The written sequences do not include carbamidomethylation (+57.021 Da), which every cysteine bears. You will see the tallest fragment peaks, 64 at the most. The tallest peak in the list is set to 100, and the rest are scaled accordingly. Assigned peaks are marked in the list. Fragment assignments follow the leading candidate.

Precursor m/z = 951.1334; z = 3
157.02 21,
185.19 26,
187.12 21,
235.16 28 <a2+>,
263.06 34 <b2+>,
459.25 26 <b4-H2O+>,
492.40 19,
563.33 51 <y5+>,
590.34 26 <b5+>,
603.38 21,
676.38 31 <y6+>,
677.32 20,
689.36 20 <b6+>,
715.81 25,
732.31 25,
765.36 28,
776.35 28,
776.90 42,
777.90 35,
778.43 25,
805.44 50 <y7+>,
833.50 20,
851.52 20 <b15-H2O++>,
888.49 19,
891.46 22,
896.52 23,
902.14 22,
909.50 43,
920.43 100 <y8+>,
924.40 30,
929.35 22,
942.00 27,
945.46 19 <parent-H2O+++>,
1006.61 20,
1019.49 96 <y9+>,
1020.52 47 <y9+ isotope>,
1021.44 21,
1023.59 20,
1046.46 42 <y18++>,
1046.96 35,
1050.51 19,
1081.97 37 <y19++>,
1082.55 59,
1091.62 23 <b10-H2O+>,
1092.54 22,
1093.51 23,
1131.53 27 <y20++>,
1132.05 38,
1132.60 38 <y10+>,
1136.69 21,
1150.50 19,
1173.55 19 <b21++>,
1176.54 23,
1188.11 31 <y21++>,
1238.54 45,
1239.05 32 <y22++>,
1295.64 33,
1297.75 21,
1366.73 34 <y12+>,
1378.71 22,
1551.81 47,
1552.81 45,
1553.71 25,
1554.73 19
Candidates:
#1 VYITIVAPDHNFDSFLVDEIGESDR | 99%
Monoisotopic mass: 2850.3712 Da; Matched intensity: 42%; Protein match: Uncharacterized protein (Nmar_1201, A9A5U2); Position in protein: 1356-1380; Organism: Nitrosopumilus maritimus; Precursor neutral mass: 2850.378 Da; Residues whose order the peaks leave open: V1-Y2, P8-D13, S14-F15, E22-R25

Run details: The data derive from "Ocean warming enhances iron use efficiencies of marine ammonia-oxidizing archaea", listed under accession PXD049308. Origin (species): Nitrosopumilus maritimus SCM1. The sample: strain: SCM1; material: whole cells; medium: trace metal clean medium with 1 mM ammonia. Protein cleavage by trypsin. Data acquired on Orbitrap Fusion. Expect fragment mass errors of up to 0.5 m/z.